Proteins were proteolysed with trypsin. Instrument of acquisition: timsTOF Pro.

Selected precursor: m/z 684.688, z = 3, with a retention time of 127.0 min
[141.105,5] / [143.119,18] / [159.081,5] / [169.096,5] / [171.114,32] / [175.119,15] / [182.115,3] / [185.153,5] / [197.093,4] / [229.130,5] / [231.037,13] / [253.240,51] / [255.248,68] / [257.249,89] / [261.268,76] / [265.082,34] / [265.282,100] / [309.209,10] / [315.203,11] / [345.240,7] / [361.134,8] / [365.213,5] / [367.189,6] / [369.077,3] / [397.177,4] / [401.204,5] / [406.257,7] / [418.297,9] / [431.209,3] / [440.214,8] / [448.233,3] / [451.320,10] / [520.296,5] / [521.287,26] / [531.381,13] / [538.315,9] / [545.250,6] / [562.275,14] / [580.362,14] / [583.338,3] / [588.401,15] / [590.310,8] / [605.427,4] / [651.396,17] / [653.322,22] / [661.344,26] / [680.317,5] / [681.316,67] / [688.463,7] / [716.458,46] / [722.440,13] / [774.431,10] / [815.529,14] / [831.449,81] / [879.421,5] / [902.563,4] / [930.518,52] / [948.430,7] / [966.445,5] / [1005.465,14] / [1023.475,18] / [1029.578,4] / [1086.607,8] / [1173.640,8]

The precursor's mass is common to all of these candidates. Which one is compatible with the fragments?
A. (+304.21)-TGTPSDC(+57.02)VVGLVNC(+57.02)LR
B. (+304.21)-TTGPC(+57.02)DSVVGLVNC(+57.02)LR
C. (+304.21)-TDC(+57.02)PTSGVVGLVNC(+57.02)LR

Answer: C

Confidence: 99%
What each peak is: 175.119 -> y1, 406.257 -> b1, 431.209 -> y3-NH3, 448.233 -> y3, 521.287 -> b2, 545.250 -> y4-NH3, 562.275 -> y4, 653.322 -> a3, 661.344 -> y5, 681.316 -> b3, 774.431 -> y6, 831.449 -> y7, 879.421 -> b5, 930.518 -> y8, 948.430 -> b6-H2O, 966.445 -> b6, 1005.465 -> b7-H2O, 1023.475 -> b7, 1029.578 -> y9, 1086.607 -> y10, 1173.640 -> y11